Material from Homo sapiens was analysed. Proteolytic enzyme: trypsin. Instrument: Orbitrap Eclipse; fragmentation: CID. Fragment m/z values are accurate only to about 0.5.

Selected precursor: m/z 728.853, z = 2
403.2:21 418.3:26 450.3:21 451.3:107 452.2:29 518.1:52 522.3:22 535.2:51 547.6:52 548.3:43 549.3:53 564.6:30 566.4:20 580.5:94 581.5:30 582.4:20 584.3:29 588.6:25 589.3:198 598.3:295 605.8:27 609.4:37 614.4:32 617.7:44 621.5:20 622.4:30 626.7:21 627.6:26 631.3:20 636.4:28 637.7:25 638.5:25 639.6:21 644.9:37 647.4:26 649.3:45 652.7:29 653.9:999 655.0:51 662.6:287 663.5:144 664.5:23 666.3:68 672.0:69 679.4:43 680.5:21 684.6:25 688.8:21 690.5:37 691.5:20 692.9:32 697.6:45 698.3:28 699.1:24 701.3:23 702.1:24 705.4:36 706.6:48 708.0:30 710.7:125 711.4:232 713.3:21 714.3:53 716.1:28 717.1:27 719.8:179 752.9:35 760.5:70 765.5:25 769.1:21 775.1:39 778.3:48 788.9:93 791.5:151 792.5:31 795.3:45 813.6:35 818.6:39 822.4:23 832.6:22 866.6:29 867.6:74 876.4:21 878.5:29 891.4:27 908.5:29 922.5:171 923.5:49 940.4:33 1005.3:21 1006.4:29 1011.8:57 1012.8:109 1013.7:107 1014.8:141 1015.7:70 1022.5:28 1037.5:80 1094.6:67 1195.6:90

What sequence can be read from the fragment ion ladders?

Precursor neutral mass is 1455.691 Da (m/z 728.853, charge state 2+).

We read the y series from the C-terminus, starting from water plus a proton (19.018):
y? 535.2: +516.2 = a gap, left open
y? 666.3: +131.1 = M
y? 795.3: +129.0 = E
Step from the last y ion to MH+: 661.4 = a gap, left open

The b ladder begins at 1.007 (a proton) and is read from the N-terminus:
b1 418.3: +417.3 = L/I with the terminal +304.21
b2 549.3: +131.0 = M
b3 662.6: +113.3 = L/I
b4 791.5: +128.9 = E
b5 922.5: +131.0 = M
b6 1037.5: +115.0 = D
b7 1094.6: +57.1 = G
b8 1195.6: +101.0 = T
Between the last b ion and the whole peptide (MH+ - H2O): 243.1 = a gap that fits D + Q, or E + N, or G + W, or R + S (order open)

So far the sequence reads (+304.21)-LMLEMDGT<243.1>, with masses in place of the unread parts. Mass does not tell L from I, so L stands for either.

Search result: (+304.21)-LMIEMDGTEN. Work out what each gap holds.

EN accounts for the 243.1 gap (calc. 243.086).
Calculated mass 1455.691 Da; observed 1455.691 Da.

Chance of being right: 99%
What each peak is:
535.2	y5+
666.3	y6+ +M
795.3	y7+ +E
418.3	b1+ +(+304.21)-L
549.3	b2+ +M
662.6	b3+ +I
791.5	b4+ +E
922.5	b5+ +M
1037.5	b6+ +D
1094.6	b7+ +G
1195.6	b8+ +T
403.2	y4-NH3+
649.3	y6-NH3+
778.3	y7-NH3+
891.4	y8-NH3+
719.8	precursor-H2O++
663.5	b3+ isotope
792.5	b4+ isotope
923.5	b5+ isotope